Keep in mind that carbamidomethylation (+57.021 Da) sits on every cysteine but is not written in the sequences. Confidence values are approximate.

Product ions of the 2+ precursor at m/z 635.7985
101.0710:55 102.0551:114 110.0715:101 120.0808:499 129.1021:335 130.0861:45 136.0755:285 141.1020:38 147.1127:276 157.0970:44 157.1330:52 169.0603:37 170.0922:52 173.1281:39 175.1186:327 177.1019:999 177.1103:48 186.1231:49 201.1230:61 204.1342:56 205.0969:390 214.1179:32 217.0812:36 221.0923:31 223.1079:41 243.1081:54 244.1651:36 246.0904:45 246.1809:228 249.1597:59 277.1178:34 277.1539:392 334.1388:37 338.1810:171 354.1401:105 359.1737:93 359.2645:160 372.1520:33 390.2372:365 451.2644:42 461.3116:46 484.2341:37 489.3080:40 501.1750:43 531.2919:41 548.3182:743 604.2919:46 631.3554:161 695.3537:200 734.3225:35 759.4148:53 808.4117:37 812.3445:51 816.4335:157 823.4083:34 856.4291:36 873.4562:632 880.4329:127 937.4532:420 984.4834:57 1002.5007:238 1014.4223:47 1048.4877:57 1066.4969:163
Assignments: 175.1186 [y1 +R], 338.1810 [y2 +Y], 451.2644 [y3 +L], 548.3182 [y4 +P], 695.3537 [y5 +M[Oxidation]], 823.4083 [y6 +Q], 880.4329 [y7 +G], 937.4532 [y8 +G], 1066.4969 [y9 +E], 205.0969 [b2 +GF], 334.1388 [b3 +E], 531.2919 [y4-NH3], 631.3554 [y5-CH4SO], 759.4148 [y6-CH4SO], 816.4335 [y7-CH4SO], 873.4562 [y8-CH4SO], 1002.5007 [y9-CH4SO], 1048.4877 [y9-H2O], 177.1019 [a2], 243.1081 [int GGQ], 249.1597 [int LY-CO], 277.1178 [int FE], 277.1539 [int LY], 372.1520 [int EGGQ], 101.0710 [immonium Q], 102.0551 [immonium E], 120.0808 [immonium F], 136.0755 [immonium Y]
Best candidate: GFEGGQM[Oxidation]PLYR (0.90); else GFEGGQM[Oxidation]PIYR (0.10)
Molecular formula: C56H83N15O17S; Mass error: +1.0 ppm; Share of listed intensity explained: 69%; Cleavages seen: 9 of 10; Precursor neutral mass: 1269.582 Da; Stretches of unproven order: G1-F2

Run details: The sample: organism: microbial mat metagenome (Epsilon- and Gammaproteobacteria); material: filamentous microbial biofilm; setting: shallow-water marine gas vent, about 3 m depth; extract: total protein, Laemmli buffer and urea, in-gel trypsin digest; method: label-free nanoLC-MS/MS, C18, Q Exactive HF, data-dependent acquisition. The digestion used trypsin.